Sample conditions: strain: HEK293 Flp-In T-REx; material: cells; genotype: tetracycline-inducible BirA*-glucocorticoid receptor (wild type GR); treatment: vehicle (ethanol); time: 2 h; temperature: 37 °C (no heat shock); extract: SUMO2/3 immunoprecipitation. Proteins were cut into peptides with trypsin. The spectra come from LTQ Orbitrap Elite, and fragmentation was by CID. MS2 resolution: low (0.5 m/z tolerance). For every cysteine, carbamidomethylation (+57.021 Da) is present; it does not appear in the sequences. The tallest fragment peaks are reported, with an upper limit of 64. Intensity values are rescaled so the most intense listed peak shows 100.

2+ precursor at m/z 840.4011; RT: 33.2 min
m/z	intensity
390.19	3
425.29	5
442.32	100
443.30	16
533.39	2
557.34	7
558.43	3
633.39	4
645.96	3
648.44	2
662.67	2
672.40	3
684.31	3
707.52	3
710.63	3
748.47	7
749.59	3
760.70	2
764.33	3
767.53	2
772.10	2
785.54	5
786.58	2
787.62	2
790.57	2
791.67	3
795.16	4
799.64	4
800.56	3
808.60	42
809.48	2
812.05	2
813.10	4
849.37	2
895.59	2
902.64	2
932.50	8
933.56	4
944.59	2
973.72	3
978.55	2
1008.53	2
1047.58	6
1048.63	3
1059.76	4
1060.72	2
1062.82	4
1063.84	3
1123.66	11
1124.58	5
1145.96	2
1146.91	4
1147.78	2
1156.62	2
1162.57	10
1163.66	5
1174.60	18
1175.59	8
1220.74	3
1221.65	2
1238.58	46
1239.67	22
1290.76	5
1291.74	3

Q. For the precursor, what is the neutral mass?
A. 1678.788 Da. Working: subtract the proton mass 1.00728 from the m/z, then multiply by 2.

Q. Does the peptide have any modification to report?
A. Yes. Modification list: oxidation on M1.

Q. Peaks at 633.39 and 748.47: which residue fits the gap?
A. A residue mass of 115.03, that of aspartate (D), matches the observed gap of 115.08.

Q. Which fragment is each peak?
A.
| m/z | ion |
|---|---|
| 442.32 | y4 |
| 557.34 | y5 +D |
| 672.40 | y6 +D |
| 785.54 | y7 +L |
| 932.50 | y8 +F |
| 1047.58 | y9 +D |
| 1162.57 | y10 +D |
| 1290.76 | y11 +K |
| 645.96 | y11(2+) |
| 390.19 | b3 +M[+15.9949]LE |
| 633.39 | b5 +KD |
| 748.47 | b6 +D |
| 1008.53 | b8 +FL |
| 1123.66 | b9 +D |
| 1238.58 | b10 +D |
| 425.29 | y4-NH3 |
| 443.30 | y4 M+1 |
| 558.43 | y5 M+1 |
| 749.59 | b6 M+1 |
| 786.58 | y7 M+1 |
| 933.56 | y8 M+1 |
| 1048.63 | y9 M+1 |
| 1124.58 | b9 M+1 |
| 1163.66 | y10 M+1 |
| 1239.67 | b10 M+1 |
| 1291.74 | y11 M+1 |

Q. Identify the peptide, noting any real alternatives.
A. M[+15.9949]LEKDDFLDDPGLR (confidence 99%)